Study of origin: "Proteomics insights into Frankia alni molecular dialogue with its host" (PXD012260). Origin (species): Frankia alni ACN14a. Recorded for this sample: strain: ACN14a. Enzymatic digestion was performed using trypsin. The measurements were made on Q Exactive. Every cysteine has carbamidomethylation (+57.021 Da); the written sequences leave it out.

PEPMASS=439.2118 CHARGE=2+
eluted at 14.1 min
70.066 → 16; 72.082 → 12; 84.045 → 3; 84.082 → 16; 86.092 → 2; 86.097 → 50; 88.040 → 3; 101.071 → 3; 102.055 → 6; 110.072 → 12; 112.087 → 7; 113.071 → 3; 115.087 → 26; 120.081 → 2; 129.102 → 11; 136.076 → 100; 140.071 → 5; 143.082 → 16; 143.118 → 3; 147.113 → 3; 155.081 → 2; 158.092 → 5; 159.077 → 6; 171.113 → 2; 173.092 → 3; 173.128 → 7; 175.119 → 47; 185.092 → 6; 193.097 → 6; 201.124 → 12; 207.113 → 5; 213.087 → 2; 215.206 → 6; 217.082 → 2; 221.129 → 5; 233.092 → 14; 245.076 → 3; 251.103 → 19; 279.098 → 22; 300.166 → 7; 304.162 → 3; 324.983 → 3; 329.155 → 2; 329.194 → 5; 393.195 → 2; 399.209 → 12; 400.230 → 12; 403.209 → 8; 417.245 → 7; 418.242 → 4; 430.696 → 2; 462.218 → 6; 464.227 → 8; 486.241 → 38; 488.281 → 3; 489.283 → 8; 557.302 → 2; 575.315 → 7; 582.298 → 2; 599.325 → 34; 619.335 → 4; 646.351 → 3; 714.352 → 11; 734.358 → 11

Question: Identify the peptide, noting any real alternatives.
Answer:
1) YDLSSHR	firm

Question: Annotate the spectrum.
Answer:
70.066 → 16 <?>; 72.082 → 12 <?>; 84.045 → 3 <?>; 84.082 → 16 <?>; 86.092 → 2 <?>; 86.097 → 50 <imm. L/I>; 88.040 → 3 <imm. D>; 101.071 → 3 <?>; 102.055 → 6 <?>; 110.072 → 12 <imm. H>; 112.087 → 7 <imm. R-NH3>; 113.071 → 3 <?>; 115.087 → 26 <?>; 120.081 → 2 <?>; 129.102 → 11 <?>; 136.076 → 100 <imm. Y>; 140.071 → 5 <?>; 143.082 → 16 <?>; 143.118 → 3 <?>; 147.113 → 3 <?>; 155.081 → 2 <?>; 158.092 → 5 <y1-NH3>; 159.077 → 6 <?>; 171.113 → 2 <?>; 173.092 → 3 <?>; 173.128 → 7 <int. LS-CO>; 175.119 → 47 <y1>; 185.092 → 6 <?>; 193.097 → 6 <?>; 201.124 → 12 <int. LS>; 207.113 → 5 <?>; 213.087 → 2 <?>; 215.206 → 6 <?>; 217.082 → 2 <?>; 221.129 → 5 <?>; 233.092 → 14 <?>; 245.076 → 3 <?>; 251.103 → 19 <a2>; 279.098 → 22 <b2>; 300.166 → 7 <y5++>; 304.162 → 3 <?>; 324.983 → 3 <?>; 329.155 → 2 <?>; 329.194 → 5 <?>; 393.195 → 2 <?>; 399.209 → 12 <y3>; 400.230 → 12 <?>; 403.209 → 8 <?>; 417.245 → 7 <?>; 418.242 → 4 <?>; 430.696 → 2 <precursor-NH3++>; 462.218 → 6 <?>; 464.227 → 8 <?>; 486.241 → 38 <y4>; 488.281 → 3 <?>; 489.283 → 8 <?>; 557.302 → 2 <?>; 575.315 → 7 <?>; 582.298 → 2 <y5-NH3>; 599.325 → 34 <y5>; 619.335 → 4 <?>; 646.351 → 3 <?>; 714.352 → 11 <y6>; 734.358 → 11 <?>

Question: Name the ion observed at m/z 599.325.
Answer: Peak m/z 599.325 -> y5: the last 5 residues (LSSHR), charge 1+.